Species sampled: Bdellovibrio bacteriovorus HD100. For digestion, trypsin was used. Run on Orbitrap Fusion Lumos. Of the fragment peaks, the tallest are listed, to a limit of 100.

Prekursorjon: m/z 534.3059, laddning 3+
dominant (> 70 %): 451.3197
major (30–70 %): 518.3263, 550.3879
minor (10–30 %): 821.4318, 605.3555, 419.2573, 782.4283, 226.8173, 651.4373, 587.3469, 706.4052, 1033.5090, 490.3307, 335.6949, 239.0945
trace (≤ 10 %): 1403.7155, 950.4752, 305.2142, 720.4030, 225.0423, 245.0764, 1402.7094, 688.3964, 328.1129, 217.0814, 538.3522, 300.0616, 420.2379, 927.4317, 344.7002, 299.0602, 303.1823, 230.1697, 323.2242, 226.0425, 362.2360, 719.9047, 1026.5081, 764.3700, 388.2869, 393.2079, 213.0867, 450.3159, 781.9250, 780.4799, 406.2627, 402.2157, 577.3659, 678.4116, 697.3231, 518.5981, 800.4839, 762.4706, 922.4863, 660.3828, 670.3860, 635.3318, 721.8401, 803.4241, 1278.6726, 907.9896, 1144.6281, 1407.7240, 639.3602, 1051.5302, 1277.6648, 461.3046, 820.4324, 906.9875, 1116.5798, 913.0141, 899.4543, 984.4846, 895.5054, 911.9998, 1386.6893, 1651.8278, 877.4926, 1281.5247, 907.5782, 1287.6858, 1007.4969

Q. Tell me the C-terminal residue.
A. K, lysine.

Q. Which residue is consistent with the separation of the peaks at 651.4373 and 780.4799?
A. That is a gap of 129.0426, so it matches glutamate (E) (residue mass 129.0426).

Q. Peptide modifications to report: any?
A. Yes. Mods: a TMTpro tag on the N-terminus and a TMTpro tag on K10.

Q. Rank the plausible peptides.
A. [+304.2071]-GGVSTDETVK[+304.2071] (firm, 99%)

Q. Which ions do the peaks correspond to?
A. y1 451.3197, b3 518.3263, y2 550.3879, b6 821.4318, b4 605.3555, b2 419.2573, y3 651.4373, b4-H2O 587.3469, b5 706.4052, b8-H2O 1033.5090, a3 490.3307, b7 950.4752, intact tag 305.2142, int DE 245.0764, b5-H2O 688.3964, int TD 217.0814, b1 362.2360, y4 780.4799, a4 577.3659, a5 678.4116, y4-H2O 762.4706, a7 922.4863, b6-H2O 803.4241, b8 1051.5302, y5 895.5054, y5-H2O 877.4926

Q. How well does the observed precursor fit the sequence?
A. The deviation from the calculated m/z of 534.3061 is -0.4 ppm.

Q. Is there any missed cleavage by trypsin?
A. No site was missed.